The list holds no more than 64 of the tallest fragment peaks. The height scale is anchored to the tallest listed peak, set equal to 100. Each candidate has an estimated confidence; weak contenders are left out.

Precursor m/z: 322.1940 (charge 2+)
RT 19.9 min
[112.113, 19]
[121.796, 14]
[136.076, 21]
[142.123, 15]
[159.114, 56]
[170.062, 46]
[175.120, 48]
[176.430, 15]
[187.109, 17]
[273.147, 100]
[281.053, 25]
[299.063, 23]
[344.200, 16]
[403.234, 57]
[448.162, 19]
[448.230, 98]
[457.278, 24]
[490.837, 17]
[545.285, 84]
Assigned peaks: no assignments
Interpretation: unassigned

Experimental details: The specimen is from Saccharomyces cerevisiae. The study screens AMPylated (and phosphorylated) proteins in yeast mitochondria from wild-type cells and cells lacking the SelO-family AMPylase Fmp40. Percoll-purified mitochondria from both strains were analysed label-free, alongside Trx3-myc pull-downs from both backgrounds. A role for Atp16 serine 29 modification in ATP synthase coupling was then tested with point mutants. Recorded for this sample: material: mitochondria; genotype: wild type; method: Orbitrap Exploris 480, DDA positive mode. Proteolysis was carried out with trypsin. How were the ions fragmented? By HCD.